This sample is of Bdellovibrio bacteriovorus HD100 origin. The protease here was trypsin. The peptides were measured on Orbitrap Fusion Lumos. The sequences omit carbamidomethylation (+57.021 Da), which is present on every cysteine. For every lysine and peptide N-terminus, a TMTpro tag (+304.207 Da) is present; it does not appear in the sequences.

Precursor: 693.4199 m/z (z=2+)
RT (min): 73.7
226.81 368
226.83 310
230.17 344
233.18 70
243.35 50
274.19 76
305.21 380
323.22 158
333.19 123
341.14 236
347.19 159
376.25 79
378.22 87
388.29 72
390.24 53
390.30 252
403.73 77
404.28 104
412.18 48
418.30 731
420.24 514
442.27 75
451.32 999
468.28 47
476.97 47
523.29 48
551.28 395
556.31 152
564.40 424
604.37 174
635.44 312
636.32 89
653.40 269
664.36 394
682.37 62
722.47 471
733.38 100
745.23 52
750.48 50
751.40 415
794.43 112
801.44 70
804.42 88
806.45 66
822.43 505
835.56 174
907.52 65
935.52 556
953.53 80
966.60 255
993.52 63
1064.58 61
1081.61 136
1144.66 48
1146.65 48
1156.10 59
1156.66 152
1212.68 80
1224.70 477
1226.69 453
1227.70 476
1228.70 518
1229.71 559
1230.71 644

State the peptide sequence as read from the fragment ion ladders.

The precursor, m/z 693.4199 with charge state 2+, has neutral mass 1384.825 Da.

y series | from C-terminus | start H2O + H+ (19.018):
y1 451.32: +432.30 = K(+304.21)
y2 564.40: +113.08 = L/I
y3 635.44: +71.04 = A
y4 722.47: +87.03 = S
y5 835.56: +113.09 = L/I
y6 966.60: +131.04 = M
Taking the last y ion from MH+ leaves 419.23 = D with the terminal +304.21

b series from the N-terminal end, starting value H+ (1.007):
b1 420.24: +419.23 = D with the terminal +304.21
b2 551.28: +131.04 = M
b3 664.36: +113.08 = L/I
b4 751.40: +87.04 = S
b5 822.43: +71.03 = A
b6 935.52: +113.09 = L/I
The gap from the last b ion to the whole peptide (MH+, less water) is 432.30, which corresponds to K(+304.21)

Peptide: DMLSALK | calculated mass: 1384.825 Da. Caveat: nothing in these steps tells L from I.

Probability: 99%
Annotation:
mz,ion
305.21,intact tag
420.24,b1+
451.32,y1+
523.29,a2+
551.28,b2+
564.40,y2+
635.44,y3+
664.36,b3+
722.47,y4+
733.38,b4-H2O+
751.40,b4+
804.42,b5-H2O+
822.43,b5+
835.56,y5+
907.52,a6+
935.52,b6+
966.60,y6+